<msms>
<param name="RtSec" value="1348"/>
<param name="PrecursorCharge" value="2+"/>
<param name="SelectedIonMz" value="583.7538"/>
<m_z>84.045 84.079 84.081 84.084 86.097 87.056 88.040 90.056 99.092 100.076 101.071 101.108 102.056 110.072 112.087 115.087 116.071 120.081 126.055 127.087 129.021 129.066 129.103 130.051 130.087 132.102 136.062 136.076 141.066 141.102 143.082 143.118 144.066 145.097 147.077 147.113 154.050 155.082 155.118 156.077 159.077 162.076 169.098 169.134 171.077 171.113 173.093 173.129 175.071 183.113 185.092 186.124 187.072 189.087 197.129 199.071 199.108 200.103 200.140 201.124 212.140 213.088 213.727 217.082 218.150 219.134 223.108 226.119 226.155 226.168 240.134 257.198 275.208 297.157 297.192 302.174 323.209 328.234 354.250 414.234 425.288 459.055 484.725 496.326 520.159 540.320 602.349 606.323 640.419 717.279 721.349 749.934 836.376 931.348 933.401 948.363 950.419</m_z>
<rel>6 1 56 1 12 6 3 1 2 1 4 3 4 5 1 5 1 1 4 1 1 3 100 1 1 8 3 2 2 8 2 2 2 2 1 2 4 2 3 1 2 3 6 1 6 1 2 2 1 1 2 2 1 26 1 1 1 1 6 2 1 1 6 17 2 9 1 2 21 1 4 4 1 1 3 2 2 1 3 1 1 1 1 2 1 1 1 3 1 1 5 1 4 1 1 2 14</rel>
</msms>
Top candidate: SENDDRSGSSL
Confidence in the match: 0.99
Formula: C43H71N15O23 | Monoisotopic mass: 1165.4847 Da | Precursor mass error: +7.1 ppm | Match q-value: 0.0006 | Taxon: Homo sapiens | Observed mass: 1165.493 Da | Order not shown by the fragments: S1-E2, S7-S9
What each peak is: immonium E-H2O = 84.045; immonium L/I = 86.097; immonium N = 87.056; immonium D = 88.040; immonium E = 102.056; immonium R-NH3 = 112.087; y1 = 132.102; a2 = 189.087; b2-H2O = 199.071; y2-H2O = 201.124; b2 = 217.082; y2 = 219.134; y6 = 606.323; b6 = 717.279; y7 = 721.349; y8 = 836.376; b9-NH3 = 931.348; y9-NH3 = 933.401; b9 = 948.363; y9 = 950.419

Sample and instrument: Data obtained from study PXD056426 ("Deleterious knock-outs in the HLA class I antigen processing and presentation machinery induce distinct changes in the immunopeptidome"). Sample from Homo sapiens. Experimental condition: strain: HAP1; material: cultured cells; extract: HLA class I immunopeptides (W6/32 immunoprecipitation). The peptides were analyzed without enzymatic digestion. Instrument used: Q Exactive HF. Fragmentation used: HCD.